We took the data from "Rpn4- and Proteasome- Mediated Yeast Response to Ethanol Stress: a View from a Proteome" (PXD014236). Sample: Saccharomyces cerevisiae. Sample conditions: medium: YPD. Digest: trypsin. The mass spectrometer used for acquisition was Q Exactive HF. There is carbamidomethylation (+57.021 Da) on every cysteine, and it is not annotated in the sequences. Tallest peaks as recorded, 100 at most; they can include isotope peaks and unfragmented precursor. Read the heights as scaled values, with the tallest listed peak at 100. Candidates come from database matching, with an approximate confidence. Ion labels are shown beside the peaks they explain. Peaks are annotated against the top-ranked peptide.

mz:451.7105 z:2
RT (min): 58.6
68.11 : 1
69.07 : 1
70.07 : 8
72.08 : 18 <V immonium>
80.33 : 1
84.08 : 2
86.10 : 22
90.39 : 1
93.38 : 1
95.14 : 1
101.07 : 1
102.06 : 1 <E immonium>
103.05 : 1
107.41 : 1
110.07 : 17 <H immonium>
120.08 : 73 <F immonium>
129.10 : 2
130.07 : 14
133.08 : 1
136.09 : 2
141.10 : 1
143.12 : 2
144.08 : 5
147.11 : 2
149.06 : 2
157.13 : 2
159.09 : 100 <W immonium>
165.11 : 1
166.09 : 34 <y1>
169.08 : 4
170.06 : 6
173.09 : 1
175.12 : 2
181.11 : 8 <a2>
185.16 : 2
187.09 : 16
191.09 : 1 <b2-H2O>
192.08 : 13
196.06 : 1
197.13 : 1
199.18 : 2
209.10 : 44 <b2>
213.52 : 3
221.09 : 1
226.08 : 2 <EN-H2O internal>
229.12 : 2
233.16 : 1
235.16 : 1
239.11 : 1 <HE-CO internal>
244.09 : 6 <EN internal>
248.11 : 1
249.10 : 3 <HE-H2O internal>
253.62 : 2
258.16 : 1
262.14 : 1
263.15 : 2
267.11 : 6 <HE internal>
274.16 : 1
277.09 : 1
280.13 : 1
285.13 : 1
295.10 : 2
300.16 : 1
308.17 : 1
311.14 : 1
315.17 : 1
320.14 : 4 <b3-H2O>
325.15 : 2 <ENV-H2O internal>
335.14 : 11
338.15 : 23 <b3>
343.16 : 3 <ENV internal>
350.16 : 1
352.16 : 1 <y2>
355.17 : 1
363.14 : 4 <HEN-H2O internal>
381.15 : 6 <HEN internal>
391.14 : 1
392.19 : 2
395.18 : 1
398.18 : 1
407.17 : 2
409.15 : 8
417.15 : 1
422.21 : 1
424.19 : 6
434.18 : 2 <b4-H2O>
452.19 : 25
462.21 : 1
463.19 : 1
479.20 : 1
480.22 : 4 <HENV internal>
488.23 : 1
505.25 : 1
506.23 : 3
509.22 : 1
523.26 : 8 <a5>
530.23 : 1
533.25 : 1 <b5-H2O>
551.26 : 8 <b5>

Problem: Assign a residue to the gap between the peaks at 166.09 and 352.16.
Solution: The separation is 186.07, consistent with tryptophan (W) at residue mass 186.08.

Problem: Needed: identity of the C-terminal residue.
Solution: The residue is phenylalanine (F).

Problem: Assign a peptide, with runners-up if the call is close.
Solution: AHENVWF
Match confidence: fairly high, 85%
Other possibilities: none

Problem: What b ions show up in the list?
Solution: b2, b3 and b5.